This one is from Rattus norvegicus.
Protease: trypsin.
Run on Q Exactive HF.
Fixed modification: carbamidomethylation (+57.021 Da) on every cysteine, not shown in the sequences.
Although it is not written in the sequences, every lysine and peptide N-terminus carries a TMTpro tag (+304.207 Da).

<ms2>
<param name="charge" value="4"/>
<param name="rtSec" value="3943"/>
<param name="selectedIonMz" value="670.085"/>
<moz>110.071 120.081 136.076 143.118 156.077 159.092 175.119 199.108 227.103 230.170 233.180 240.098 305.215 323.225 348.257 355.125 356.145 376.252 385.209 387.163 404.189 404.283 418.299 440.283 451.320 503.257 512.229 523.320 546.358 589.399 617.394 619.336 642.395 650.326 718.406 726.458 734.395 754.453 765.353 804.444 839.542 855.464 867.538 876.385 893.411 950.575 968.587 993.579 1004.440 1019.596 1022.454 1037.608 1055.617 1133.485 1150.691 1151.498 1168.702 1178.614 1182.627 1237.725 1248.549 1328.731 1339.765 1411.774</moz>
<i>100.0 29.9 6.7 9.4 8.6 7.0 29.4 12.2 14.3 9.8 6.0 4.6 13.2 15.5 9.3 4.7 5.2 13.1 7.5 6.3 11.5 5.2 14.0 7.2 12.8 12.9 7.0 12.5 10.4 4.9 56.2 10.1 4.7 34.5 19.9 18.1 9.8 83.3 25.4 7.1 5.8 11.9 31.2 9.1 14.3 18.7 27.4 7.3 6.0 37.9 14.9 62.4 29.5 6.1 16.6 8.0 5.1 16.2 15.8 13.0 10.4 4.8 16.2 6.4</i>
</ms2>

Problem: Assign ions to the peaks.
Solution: {"y1 +R": 175.119, "y3 +ND": 404.189, "y4 +V": 503.257, "y5 +F": 650.326, "y6 +D": 765.353, "y7 +Q": 893.411, "y8 +E": 1022.454, "y9 +E": 1151.498, "y10 +P": 1248.549, "b1 +A": 376.252, "b3 +LG": 546.358, "b4 +A": 617.394, "b5 +H": 754.453, "b6 +L": 867.538, "b7 +T": 968.587, "b8 +S": 1055.617, "b9 +I": 1168.702, "b10 +C": 1328.731, "y3-NH3": 387.163, "y7-NH3": 876.385, "y8-H2O": 1004.440, "y9-H2O": 1133.485, "b7-H2O": 950.575, "b8-H2O": 1037.608, "b9-H2O": 1150.691, "b11-H2O": 1411.774, "a1": 348.257, "a4": 589.399, "a5": 726.458, "a6": 839.542, "internal-TP": 199.108, "internal-PE": 227.103, "internal-PEE": 356.145, "imm H": 110.071, "imm F": 120.081, "cleaved tag": 305.215}

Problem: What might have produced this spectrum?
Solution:
1. ALGAHLTSICTPEEQDFVNDR: 0.99

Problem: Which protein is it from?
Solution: Brevican core protein (Bcan, P55068), residues 694 to 714.

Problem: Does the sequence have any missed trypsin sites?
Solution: Zero missed sites.

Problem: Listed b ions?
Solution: b1, b3, b4, b5, b6, b7, b8, b9 and b10.